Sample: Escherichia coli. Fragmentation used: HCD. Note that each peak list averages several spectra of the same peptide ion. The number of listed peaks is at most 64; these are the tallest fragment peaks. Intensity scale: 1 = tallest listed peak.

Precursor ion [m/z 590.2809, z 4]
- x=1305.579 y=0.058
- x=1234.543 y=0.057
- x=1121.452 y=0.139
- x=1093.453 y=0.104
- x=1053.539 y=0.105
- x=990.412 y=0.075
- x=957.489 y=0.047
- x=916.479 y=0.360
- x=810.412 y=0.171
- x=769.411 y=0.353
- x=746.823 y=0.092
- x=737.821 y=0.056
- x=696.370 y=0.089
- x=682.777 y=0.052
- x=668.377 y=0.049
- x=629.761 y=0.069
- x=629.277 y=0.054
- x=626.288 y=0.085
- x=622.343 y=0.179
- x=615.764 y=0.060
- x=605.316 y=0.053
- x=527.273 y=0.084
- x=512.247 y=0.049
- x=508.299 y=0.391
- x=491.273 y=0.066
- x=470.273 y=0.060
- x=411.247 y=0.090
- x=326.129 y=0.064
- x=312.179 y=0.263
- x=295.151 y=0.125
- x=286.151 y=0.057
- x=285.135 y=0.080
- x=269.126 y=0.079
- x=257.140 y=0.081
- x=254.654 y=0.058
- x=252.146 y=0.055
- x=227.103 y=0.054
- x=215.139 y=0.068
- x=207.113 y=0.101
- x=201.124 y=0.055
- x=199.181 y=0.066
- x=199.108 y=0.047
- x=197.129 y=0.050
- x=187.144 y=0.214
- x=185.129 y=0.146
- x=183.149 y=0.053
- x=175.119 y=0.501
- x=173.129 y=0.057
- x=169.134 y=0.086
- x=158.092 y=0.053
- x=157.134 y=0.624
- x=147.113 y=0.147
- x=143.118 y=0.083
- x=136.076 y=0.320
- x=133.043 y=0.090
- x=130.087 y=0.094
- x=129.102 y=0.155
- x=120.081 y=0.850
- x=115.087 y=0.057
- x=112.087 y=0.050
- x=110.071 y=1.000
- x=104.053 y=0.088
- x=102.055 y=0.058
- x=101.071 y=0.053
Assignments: 175.119 [y1 +R]; 312.179 [y2 +H]; 411.247 [y3 +V]; 508.299 [y4 +P]; 254.654 [y4++]; 622.343 [y5 +N]; 769.411 [y6 +F]; 257.140 [y6+++]; 916.479 [y7 +F]; 1053.539 [y8 +H]; 527.273 [y8++]; 185.129 [b2 +AL]; 470.273 [b4 +ER]; 696.370 [b6 +PE]; 810.412 [b7 +N]; 957.489 [b8 +F]; 1305.579 [b11 +C(+57.02)GM]; 158.092 [y1-NH3]; 295.151 [y2-NH3]; 491.273 [y4-NH3]; 605.316 [y5-NH3]; 157.134 [a2]; 668.377 [a6]; 169.134 [internal-PV-CO]; 197.129 [internal-PV]; 199.108 [internal-PE-CO]; 227.103 [internal-PE]; 285.135 [internal-HF]; 286.151 [internal-ER]; 326.129 [internal-GMH]; 512.247 [internal-ERPE]; 102.055 [E immonium]; 104.053 [M immonium]; 110.071 [H immonium]; 112.087 [R-NH3 immonium]; 120.081 [F immonium]; 133.043 [C(cam) immonium]
Best candidate: ALERPENFC(+57.02)GMHFFNPVHR (prob. 99%)
Modified residues: carbamidomethylation on C9
Molecular formula: C105H152N32O27S2
Theoretical neutral mass: 2357.0946 Da
Explained intensity: 73%
Cleavages seen: 13 of 18
From protein: Fatty acid oxidation complex subunit alpha (fadB, P21177)
Species: Escherichia coli
Order not shown by the fragments: A1-L2, E3-R4, P5-E6, C9-M11